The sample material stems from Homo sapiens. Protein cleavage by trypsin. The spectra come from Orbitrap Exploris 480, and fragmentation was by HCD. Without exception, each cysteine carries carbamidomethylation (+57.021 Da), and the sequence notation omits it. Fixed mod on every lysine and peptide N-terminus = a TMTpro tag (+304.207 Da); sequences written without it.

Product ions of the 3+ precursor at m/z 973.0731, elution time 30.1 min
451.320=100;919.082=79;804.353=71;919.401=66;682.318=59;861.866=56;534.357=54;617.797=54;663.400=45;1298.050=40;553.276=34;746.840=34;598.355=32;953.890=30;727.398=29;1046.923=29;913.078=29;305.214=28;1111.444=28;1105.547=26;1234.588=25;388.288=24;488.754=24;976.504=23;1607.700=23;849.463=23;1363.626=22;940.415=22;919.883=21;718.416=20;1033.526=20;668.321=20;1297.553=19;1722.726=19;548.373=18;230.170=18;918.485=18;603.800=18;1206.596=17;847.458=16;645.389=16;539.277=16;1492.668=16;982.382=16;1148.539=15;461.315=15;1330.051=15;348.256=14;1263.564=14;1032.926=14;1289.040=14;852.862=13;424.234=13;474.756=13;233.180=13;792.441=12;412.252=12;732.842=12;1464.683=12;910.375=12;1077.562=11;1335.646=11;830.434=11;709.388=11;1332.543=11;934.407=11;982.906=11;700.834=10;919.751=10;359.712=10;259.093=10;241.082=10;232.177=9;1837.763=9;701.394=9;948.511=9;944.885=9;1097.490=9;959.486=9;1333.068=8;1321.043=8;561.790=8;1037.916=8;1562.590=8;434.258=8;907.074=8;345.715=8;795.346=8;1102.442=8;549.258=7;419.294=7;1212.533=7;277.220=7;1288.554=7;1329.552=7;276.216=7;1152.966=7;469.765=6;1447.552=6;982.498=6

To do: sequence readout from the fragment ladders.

Precursor: m/z 973.0731; charge: 3+; neutral mass: 2916.197 Da.

For the y series, read from the C-terminus and start from water plus a proton (19.018):
y1 451.320: +432.302 = K(+304.21)
y2 598.355: +147.035 = M(+15.99)
y3 727.398: +129.043 = E
End of the y ladder to MH+: 2189.81 = an unread stretch

The b-ion series, read from the N-terminus, with a start of 1.007 (one proton):
b1 461.315: +460.308 = R with the terminal +304.21
b 718.416: +257.101 = a gap that fits A + W, or C(+57.02) + P, or E + Q (order open)
b 847.458: +129.042 = E
b 976.504: +129.046 = E
b 1105.547: +129.043 = E
b 1234.588: +129.041 = E
b 1363.626: +129.038 = E
b 1492.668: +129.042 = E
b 1607.700: +115.032 = D
b 1722.726: +115.026 = D
b 1837.763: +115.037 = D

Between the cleavages of b 1837.763 and y 727.398, by the precursor mass: 353.05 = an unread stretch

So far the sequence reads R[gap 257.101]EEEEEEDDD[gap 353.05]EM(ox)K, with masses in place of the unread parts.

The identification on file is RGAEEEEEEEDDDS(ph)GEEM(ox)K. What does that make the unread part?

The gap of 257.101 is GAE, calculated 257.101.
The gap of 353.05 is S(ph)GE, calculated 353.062.
Whole peptide: calculated 2916.199 Da, measured 2916.197.

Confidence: 0.99
Peak labels: int EE-18 241.08 | int EE 259.09 | intact tag 305.21 | b4^2 359.71 | b5^2 424.23 | y1 451.32 | b1 461.32 | b6^2 488.75 | y2-64 534.36 | y7-98^2 549.26 | b7^2 553.28 | y2 598.36 | b8^2 617.80 | y3-64 663.40 | b9^2 682.32 | b4-17 701.39 | y3-18 709.39 | b4 718.42 | y3 727.40 | b10^2 746.84 | y4-64 792.44 | b11-18^2 795.35 | b11^2 804.35 | b5-17 830.43 | b5 847.46 | y5-64 849.46 | b12-18^2 852.86 | b12^2 861.87 | b13-18^2 910.38 | prec-98^3 940.42 | a6 948.51 | b14-98^2 953.89 | b6 976.50 | b16-98^2 1046.92 | b7 1105.55 | b17-98^2 1111.44 | a8 1206.60 | y8-98 1212.53 | b8 1234.59 | b9 1363.63 | a10 1464.68 | b10 1492.67 | b11 1607.70 | b12 1722.73 | b13 1837.76